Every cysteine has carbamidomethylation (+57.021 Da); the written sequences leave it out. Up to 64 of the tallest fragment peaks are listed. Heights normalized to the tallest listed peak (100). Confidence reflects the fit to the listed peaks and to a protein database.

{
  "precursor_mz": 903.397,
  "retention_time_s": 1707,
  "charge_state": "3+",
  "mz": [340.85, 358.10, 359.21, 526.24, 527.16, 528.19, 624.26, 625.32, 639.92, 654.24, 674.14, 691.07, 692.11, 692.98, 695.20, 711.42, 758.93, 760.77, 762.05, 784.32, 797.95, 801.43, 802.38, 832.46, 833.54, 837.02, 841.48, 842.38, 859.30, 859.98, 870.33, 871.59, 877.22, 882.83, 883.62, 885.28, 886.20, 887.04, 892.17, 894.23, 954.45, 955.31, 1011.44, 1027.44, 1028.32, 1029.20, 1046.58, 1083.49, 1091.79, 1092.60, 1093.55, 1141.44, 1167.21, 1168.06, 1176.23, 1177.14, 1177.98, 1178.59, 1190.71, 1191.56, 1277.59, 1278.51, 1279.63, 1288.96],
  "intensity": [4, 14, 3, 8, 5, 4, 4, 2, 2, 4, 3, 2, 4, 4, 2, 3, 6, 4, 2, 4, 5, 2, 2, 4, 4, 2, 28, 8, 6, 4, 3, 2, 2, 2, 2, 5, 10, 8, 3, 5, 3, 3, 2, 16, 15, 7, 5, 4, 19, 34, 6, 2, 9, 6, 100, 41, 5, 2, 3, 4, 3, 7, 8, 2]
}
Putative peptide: NGADHLLADAYSGHDGSPEM(+15.99)QPAPQN, 0.90
Mods: oxidation on M20 | Molecular formula: C112H166N34O43S | Calculated monoisotopic mass: 2707.1569 Da | Intensity explained: 42% | Bonds covered: 6 of 25 | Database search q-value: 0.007 | Specificity: one end was not made by the enzyme
Explained peaks: 526.24 y(5); 654.24 y(6); 801.43 y(7); 1027.44 y(9); 1141.44 b(11); 797.95 b(16)²⁺; 841.48 b(17)²⁺; 954.45 b(19)²⁺; 1091.79 b(21)²⁺; 358.10 y(3) or b(4); 1167.21 b(23)-H2O²⁺ or y(22)-H2O²⁺; 1176.23 y(22)²⁺ or b(23)²⁺

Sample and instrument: Sampled organism(s): Homo sapiens. Recorded for this sample: strain: HEK293T; material: cell lysate; extract: FLAG-M2 immunoprecipitation, in-gel digest. Digestion protease: trypsin. Acquisition: CID on Orbitrap Fusion Lumos. Expect fragment mass errors of up to 0.5 m/z.